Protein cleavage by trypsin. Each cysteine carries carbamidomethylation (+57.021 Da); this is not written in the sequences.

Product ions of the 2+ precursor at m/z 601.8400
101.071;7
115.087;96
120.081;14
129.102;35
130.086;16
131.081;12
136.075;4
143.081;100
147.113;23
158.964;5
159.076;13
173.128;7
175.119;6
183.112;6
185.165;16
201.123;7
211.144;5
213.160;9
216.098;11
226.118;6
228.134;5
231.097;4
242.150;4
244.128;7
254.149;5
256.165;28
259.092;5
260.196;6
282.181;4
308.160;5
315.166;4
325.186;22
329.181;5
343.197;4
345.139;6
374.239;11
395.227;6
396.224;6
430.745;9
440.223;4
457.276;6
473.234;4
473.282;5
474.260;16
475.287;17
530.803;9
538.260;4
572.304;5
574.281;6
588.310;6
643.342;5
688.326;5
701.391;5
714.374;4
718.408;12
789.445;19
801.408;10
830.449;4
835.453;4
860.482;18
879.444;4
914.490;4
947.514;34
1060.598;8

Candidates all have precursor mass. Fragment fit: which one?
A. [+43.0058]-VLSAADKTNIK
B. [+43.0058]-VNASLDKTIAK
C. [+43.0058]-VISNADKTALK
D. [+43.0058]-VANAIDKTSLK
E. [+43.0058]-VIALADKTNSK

A, peptide [+43.0058]-VLSAADKTNIK.

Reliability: fairly confident
Peaks accounted for: a1 = 115.087, y1-H2O = 129.102, y1-NH3 = 130.086, int. SA-CO = 131.081, b1 = 143.081, y1 = 147.113, int. SA = 159.076, int. LS-CO = 173.128, int. LS-H2O = 183.112, int. LS = 201.123, int. TN = 216.098, int. NI = 228.134, int. DK = 244.128, b2 = 256.165, y2 = 260.196, int. ADK = 315.166, b3-H2O = 325.186, int. TNI = 329.181, b3 = 343.197, int. SAAD = 345.139, y3 = 374.239, y7++ = 395.227, b4-H2O = 396.224, y8++ = 430.745, y4-H2O = 457.276, y9++ = 474.260, y4 = 475.287, y10++ = 530.803, y6 = 718.408, y7 = 789.445, y8 = 860.482, y9 = 947.514, y10 = 1060.598